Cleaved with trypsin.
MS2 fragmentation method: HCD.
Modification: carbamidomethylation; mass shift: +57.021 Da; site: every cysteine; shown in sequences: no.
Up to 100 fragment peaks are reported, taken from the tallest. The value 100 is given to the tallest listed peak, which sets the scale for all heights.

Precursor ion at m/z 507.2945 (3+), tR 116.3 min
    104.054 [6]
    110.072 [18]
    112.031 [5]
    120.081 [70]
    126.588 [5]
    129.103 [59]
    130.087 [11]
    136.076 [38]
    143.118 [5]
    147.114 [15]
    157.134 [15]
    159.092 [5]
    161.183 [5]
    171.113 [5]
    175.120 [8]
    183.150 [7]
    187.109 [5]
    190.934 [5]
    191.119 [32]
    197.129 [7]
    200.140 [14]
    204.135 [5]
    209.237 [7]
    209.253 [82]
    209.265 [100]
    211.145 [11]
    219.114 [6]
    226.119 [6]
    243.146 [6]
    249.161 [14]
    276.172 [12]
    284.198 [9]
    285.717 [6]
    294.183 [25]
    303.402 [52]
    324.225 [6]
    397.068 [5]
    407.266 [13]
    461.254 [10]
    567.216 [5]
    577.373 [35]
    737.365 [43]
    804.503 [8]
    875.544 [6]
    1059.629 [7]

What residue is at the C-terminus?
K, that is, lysine.

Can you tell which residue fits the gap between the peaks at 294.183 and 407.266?
A gap of 113.083 fits leucine or isoleucine (L/I), residue mass 113.084.

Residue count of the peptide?
14 residues long.

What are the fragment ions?
  120.081 immonium F
  129.103 y1-18
  130.087 y1-17
  147.114 y1
  191.119 a2
  204.135 y3^2
  219.114 b2
  276.172 y2-18
  284.198 internal-LGL
  294.183 y2
  407.266 y3
  461.254 b4
  577.373 y5
  804.503 y7
  875.544 y8
  1059.629 y10

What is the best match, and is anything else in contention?
- AFKNPSANLGLIFK (confidence 0.99)

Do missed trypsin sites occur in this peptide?
1, located after K3.

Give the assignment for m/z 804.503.
At m/z 804.503 the ion is y7, which denotes the last 7 residues (NLGLIFK), charge 1+.